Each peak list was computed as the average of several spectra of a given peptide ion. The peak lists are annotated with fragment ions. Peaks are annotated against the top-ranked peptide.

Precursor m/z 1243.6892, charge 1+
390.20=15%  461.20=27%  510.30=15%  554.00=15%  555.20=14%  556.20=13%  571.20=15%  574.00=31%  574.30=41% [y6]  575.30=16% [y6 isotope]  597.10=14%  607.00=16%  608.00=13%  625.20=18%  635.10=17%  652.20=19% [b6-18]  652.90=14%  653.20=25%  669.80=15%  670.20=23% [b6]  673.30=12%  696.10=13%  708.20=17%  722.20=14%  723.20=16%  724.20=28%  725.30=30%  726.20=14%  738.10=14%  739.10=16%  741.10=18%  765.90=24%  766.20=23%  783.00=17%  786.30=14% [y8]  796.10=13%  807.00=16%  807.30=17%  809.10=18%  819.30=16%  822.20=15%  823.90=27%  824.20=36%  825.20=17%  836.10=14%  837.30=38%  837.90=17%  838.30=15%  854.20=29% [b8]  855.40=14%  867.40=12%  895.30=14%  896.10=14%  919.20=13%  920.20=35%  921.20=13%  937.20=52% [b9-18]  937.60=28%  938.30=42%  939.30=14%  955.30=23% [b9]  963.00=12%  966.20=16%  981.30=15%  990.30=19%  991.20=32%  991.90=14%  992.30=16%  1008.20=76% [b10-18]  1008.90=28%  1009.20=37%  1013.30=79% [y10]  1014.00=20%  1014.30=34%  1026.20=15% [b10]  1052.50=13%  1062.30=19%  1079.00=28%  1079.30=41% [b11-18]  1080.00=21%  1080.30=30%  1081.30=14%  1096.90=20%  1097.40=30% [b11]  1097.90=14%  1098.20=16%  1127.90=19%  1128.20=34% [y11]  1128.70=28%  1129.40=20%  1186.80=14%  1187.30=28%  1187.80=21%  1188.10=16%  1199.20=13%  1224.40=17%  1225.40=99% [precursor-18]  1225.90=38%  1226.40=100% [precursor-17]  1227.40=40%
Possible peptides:
  DDLNLVLATAAK (prob. 99%)
Molecular formula: C54H94N14O19
Bond coverage: 8 of 11
From protein: Aspartate carbamoyltransferase catalytic subunit (pyrB, P0A786)
Position in protein: 19-30
Residues the ladder does not order: L3-N4, L5-V6, L7-A8

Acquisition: This one is from Escherichia coli. Precursor fragmentation: CID. Low-resolution MS/MS; allow 0.5 m/z on fragment masses.